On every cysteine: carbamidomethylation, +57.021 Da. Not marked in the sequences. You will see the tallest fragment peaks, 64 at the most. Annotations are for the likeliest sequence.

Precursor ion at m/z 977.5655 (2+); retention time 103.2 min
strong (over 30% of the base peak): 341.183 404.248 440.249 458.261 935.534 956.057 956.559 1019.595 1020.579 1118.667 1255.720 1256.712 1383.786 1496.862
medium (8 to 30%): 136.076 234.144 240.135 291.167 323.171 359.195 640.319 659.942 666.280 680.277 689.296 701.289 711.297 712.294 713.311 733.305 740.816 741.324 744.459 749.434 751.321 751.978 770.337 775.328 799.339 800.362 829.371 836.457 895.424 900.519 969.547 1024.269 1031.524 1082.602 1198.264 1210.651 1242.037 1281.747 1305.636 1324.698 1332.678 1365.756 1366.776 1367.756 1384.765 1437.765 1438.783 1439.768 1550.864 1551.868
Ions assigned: 234.144 (y2); 291.167 (y3); 404.248 (y4); 744.459 (y7); 1019.595 (y9); 1118.667 (y10); 1255.720 (y11); 1383.786 (y12); 1496.862 (y13); 359.195 (b3); 458.261 (b4); 836.457 (b7); 935.534 (b8); 1082.602 (b9); 1210.651 (b10); 1324.698 (b11); 1437.765 (b12); 1550.864 (b13); 1365.756 (y12-H2O); 240.135 (b2-H2O); 341.183 (b3-H2O); 440.249 (b4-H2O); 1551.868 (b13 isotope)
Possible peptides:
  [Carbamyl]-ITTVIQHVFQNLILGSK, 0.99
Mods: carbamylation on the N-terminus
Chemical formula: C89H148N24O25
Theoretical neutral mass: 1953.1047 Da
Matched intensity: 54%
Bonds covered: 13 of 16
Precursor neutral mass: 1953.116 Da
Order not shown by the fragments: I1-T3, S16-K17

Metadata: Sample: Homo sapiens. Sample details: strain: U2OS; treatment: hydroxyurea; time: 2 h; extract: His10-SUMO-2 conjugate purification (denaturing). Digestion was done with trypsin. Fragmentation was carried out by HCD.